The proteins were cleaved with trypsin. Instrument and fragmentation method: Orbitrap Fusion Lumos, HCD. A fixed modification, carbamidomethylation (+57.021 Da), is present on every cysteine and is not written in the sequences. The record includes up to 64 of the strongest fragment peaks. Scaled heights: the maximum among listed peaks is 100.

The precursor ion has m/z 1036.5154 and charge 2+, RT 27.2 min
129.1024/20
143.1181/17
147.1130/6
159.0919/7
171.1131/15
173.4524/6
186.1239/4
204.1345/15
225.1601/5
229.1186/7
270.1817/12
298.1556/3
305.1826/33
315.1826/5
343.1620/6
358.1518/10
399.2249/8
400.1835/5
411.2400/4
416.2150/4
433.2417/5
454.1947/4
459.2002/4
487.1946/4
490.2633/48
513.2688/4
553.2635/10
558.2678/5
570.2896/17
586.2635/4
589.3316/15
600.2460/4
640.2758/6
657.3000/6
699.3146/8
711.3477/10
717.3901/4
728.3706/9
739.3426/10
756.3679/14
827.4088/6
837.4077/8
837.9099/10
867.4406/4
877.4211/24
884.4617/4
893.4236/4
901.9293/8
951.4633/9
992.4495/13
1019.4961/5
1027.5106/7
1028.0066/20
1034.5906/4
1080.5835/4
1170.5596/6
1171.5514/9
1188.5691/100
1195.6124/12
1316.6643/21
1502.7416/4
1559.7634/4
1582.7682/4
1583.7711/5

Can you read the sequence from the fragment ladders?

The precursor appears at m/z 1036.5154 with charge 2+; its neutral mass is 2071.016 Da.

With water plus a proton (19.018) as the starting point, the y ladder from the C-terminus reads:
y1 147.1130: +128.0952 = K
y2 204.1345: +57.0215 = G
y3 305.1826: +101.0481 = T
y4 433.2417: +128.0591 = Q
y5 490.2633: +57.0216 = G
y6 589.3316: +99.0683 = V
y7 717.3901: +128.0585 = Q
y8 877.4211: +160.0310 = C(+57.02)
y9 992.4495: +115.0284 = D
y11 1188.5691: +196.1196 = perhaps P + V (order unknown)
y12 1316.6643: +128.0952 = K
y13 1502.7416: +186.0773 = W
y14 1559.7634: +57.0218 = G
Last y ion to whole peptide (MH+): 512.26 = a gap of unknown composition

b ladder from the N-terminus, baseline proton = 1.007:
b2 171.1131: +170.1058 = perhaps A + V, or G + L/I (order unknown)
b3 270.1817: +99.0686 = V
b4 399.2249: +129.0432 = E
b5 513.2688: +114.0439 = N
b6 570.2896: +57.0208 = G
b7 756.3679: +186.0783 = W
b8 884.4617: +128.0938 = K
b10 1080.5835: +196.1218 = perhaps P + V (order unknown)
b11 1195.6124: +115.0289 = D
b? 1582.7682: +387.1558 = a gap of unknown composition

The steps fix {170.1058}VENGWK{196.1218}DCQVGQTGK, where a mass stands for residues that they leave open.

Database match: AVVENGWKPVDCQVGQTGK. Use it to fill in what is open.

Gap 170.1058 -> AV (170.106)
Gap 196.1218 -> PV (196.121)
The whole peptide comes to 2071.016 Da, against 2071.016 measured.

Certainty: 0.99
Fragment assignments:
* 147.1130 = y1
* 204.1345 = y2
* 305.1826 = y3
* 433.2417 = y4
* 490.2633 = y5
* 589.3316 = y6
* 717.3901 = y7
* 877.4211 = y8
* 992.4495 = y9
* 1188.5691 = y11
* 1316.6643 = y12
* 1502.7416 = y13
* 1559.7634 = y14
* 837.4077 = y15(2+)
* 901.9293 = y16(2+)
* 951.4633 = y17(2+)
* 171.1131 = b2
* 270.1817 = b3
* 399.2249 = b4
* 513.2688 = b5
* 570.2896 = b6
* 756.3679 = b7
* 884.4617 = b8
* 1080.5835 = b10
* 1195.6124 = b11
* 1582.7682 = b14
* 129.1024 = y1-H2O
* 186.1239 = y2-H2O
* 416.2150 = y4-NH3
* 1170.5596 = y11-H2O
* 1171.5514 = y11-NH3
* 893.4236 = y16-NH3(2+)
* 553.2635 = b6-NH3
* 739.3426 = b7-NH3
* 867.4406 = b8-NH3
* 143.1181 = a2
* 728.3706 = a7
* 1027.5106 = parent-H2O(2+)
* 1028.0066 = parent-NH3(2+)
* 229.1186 = int. VE
* 315.1826 = int. WK
* 343.1620 = int. VEN
* 358.1518 = int. NGW
* 400.1835 = int. VENG
* 487.1946 = int. ENGW
* 600.2460 = int. PVDCQ
* 699.3146 = int. PVDCQV
* 159.0919 = imm. W
* 837.9099 = y15(2+)+i
* 1583.7711 = b14+i